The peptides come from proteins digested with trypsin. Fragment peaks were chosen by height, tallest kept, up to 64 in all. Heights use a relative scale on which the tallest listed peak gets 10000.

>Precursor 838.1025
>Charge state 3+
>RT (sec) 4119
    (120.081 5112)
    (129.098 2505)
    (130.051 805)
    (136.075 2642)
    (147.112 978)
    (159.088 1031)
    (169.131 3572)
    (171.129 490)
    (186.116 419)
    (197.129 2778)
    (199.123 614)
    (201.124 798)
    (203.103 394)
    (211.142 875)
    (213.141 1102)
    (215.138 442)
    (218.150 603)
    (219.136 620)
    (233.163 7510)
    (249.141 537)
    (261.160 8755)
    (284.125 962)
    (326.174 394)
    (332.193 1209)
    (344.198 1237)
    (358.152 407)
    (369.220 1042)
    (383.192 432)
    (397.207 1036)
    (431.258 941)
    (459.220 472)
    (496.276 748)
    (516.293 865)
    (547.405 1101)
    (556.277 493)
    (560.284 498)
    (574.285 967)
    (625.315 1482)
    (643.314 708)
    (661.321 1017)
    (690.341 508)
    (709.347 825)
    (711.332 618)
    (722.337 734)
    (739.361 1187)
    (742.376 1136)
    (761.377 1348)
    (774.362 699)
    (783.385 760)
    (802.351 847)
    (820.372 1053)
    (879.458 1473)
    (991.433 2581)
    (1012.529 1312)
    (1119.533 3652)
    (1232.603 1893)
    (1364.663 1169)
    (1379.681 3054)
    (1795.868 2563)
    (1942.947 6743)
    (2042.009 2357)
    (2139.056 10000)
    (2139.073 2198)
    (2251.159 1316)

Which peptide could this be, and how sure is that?
FLIPVFTESVFIKDDSNEVNAK
Posterior probability: 99%
Lower-ranked matches: none in contention

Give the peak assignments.
* 120.081 = Imm-F
* 147.112 = y1
* 197.129 = int PV
* 201.124 = y2-NH3
* 211.142 = int IP
* 218.150 = y2
* 233.163 = a2
* 261.160 = b2
* 332.193 = y3
* 344.198 = int PVF
* 431.258 = y4
* 574.285 = int PVFTE
* 661.321 = int PVFTES
* 690.341 = y12++
* 761.377 = y7
* 991.433 = y9
* 1119.533 = y10
* 1232.603 = y11
* 1379.681 = y12
* 1795.868 = y16
* 1942.947 = y17
* 2042.009 = y18
* 2139.056 = y19